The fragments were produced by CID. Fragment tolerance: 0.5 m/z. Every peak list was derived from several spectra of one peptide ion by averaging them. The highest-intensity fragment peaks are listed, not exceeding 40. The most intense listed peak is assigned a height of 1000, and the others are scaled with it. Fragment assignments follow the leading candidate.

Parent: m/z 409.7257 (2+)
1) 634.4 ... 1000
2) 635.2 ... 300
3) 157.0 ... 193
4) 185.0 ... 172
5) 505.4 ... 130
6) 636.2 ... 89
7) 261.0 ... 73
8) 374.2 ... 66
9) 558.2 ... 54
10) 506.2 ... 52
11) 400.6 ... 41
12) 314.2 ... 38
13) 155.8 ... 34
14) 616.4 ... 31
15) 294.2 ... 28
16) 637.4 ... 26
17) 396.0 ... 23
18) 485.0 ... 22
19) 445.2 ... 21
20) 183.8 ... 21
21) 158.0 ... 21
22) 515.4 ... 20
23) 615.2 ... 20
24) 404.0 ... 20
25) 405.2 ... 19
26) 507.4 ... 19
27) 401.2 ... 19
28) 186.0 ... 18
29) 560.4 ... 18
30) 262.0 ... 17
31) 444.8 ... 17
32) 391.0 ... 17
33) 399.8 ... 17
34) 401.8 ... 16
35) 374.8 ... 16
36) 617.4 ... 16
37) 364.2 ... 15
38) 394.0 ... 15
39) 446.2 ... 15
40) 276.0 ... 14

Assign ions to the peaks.
ion	m/z
a(2)+	157.0
b(2)+	185.0
y(3)+	261.0
b(3)+	314.2
b(4)+	445.2
y(5)+	505.4
y(5)+ isotope	506.2
b(5)+	558.2
b(6)+	615.2
y(6)-H2O+	616.4
y(6)-H2O+ isotope	617.4
y(6)+	634.4

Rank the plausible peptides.
- AIEMLGGK (confidence 99%)

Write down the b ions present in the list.
b2, b3, b4, b5 and b6.

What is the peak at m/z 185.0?
m/z 185.0: b(2)+, the first 2 residues (AI), charge 1+.

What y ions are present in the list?
y3, y5 and y6.